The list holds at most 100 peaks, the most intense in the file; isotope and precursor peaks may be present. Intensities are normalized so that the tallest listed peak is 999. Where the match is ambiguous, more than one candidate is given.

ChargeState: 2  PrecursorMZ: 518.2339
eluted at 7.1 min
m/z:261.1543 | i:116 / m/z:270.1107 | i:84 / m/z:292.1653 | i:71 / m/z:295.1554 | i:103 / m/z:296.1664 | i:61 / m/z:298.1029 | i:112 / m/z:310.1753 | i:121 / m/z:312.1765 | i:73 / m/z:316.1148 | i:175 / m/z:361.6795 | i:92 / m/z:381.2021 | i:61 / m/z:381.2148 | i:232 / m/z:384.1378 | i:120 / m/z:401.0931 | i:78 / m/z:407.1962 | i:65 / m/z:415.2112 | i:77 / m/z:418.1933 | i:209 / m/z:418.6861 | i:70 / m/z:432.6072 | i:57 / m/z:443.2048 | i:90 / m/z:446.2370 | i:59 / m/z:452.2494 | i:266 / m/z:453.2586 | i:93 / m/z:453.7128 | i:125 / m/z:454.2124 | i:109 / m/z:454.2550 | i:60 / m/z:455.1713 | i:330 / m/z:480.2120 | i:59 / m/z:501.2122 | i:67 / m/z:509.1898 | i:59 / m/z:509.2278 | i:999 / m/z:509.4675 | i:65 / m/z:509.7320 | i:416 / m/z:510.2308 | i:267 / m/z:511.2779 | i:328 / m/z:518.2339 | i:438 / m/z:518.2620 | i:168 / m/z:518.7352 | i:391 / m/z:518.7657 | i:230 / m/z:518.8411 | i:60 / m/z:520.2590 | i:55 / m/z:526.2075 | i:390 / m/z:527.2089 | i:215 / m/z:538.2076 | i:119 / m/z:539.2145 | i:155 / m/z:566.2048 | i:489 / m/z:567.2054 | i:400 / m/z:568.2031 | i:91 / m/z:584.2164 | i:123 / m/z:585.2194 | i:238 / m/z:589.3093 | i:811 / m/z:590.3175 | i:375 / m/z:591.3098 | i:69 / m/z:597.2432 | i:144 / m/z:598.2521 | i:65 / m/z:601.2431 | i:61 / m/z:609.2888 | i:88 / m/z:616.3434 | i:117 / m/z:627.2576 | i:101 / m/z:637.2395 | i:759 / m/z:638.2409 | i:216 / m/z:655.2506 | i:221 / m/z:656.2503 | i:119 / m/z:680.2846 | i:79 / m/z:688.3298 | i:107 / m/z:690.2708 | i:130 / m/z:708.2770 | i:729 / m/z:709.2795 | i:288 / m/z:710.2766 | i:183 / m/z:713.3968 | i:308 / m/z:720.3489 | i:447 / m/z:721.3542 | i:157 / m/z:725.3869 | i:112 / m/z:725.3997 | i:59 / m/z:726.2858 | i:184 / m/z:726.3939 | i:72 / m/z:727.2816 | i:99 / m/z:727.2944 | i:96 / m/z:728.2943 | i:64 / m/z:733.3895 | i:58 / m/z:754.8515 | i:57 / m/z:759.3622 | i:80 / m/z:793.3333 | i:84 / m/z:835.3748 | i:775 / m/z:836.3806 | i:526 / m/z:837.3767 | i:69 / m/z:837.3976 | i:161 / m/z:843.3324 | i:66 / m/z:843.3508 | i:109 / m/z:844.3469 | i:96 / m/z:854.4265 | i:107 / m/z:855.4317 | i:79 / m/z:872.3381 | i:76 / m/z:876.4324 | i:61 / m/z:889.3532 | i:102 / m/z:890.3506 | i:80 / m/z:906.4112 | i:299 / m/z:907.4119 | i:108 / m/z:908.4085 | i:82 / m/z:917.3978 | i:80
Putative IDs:
#1 EADMHAAYK - confident, 99%
Elemental formula: C44H66N12O15S
Monoisotopic mass: 1034.4491 Da
Precursor mass error: +4.0 ppm
Share of listed intensity explained: 65%
Backbone bonds with an ion: 8 of 8
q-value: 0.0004
Measured neutral mass: 1034.453 Da
Order not fixed by the main ion series: none
Peak labels: y2 (310.1753), y3 (381.2148), y4 (452.2494), y5 (589.3093), y5++ (295.1554), y6 (720.3489), y7 (835.3748), y7++ (418.1933), y8 (906.4112), y8++ (453.7128), b3 (316.1148), b5 (584.2164), b6 (655.2506), b7 (726.2858), b8 (889.3532), y2-H2O (292.1653), b3-H2O (298.1029), b5-H2O (566.2048), b6-H2O (637.2395), b7-H2O (708.2770), a6 (627.2576), parent-H2O++ (509.2278), parent++ (518.2339), HAAY internal (443.2048), ADMH internal (455.1713), y8++ isotope (454.2124), parent-H2O++ isotope (509.7320), parent-H2O++ 2nd isotope (510.2308), parent++ isotope (518.7352), y5 isotope (590.3175), b6-H2O isotope (638.2409), b6 isotope (656.2503), b7-H2O isotope (709.2795), b7-H2O 2nd isotope (710.2766), y6 isotope (721.3542), b7 isotope (727.2944), b7 2nd isotope (728.2943), y7 isotope (836.3806), y7 2nd isotope (837.3767), b8 isotope (890.3506), y8 isotope (907.4119), y8 2nd isotope (908.4085)

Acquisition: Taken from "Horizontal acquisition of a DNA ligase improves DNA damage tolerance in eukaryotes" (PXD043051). Sample origin: Adineta vaga. Recorded for this sample: material: whole animal soluble protein extract. Peptides were produced with trypsin as the protease. Instrument: timsTOF Pro.